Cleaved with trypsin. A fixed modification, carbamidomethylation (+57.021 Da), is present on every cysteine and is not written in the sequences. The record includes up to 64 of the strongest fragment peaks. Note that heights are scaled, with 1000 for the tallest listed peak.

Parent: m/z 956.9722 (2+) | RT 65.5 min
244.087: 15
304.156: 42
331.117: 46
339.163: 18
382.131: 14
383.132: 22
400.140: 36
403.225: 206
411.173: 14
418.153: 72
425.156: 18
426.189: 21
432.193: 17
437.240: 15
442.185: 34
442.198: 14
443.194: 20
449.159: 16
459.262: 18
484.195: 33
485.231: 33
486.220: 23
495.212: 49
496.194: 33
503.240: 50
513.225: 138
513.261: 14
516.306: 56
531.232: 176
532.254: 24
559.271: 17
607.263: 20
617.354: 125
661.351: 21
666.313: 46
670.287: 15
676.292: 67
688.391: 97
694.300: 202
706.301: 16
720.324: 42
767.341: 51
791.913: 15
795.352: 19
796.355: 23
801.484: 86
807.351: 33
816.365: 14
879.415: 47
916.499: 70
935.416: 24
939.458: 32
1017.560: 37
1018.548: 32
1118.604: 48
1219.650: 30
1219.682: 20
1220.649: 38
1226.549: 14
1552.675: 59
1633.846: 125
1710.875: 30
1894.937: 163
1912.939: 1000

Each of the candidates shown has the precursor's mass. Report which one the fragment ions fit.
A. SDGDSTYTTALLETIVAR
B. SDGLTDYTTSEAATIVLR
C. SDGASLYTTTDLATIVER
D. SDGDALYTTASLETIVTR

Answer: C
Counting the matched b and y ions gives 3 for A, 1 for B, 16 for C and 1 for D.

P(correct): 0.99
Ions assigned: 304.156 (y2) | 331.117 (b4) | 400.140 (b5-H2O) | 403.225 (y3) | 418.153 (b5) | 503.240 (a6) | 513.225 (b6-H2O) | 516.306 (y4) | 531.232 (b6) | 617.354 (y5) | 676.292 (b7-H2O) | 688.391 (y6) | 694.300 (b7) | 791.913 (y14++) | 795.352 (b8) | 801.484 (y7) | 916.499 (y8) | 1017.560 (y9) | 1118.604 (y10) | 1219.650 (y11) | 1220.649 (y11 13C) | 1710.875 (y16) | 1912.939 (parent)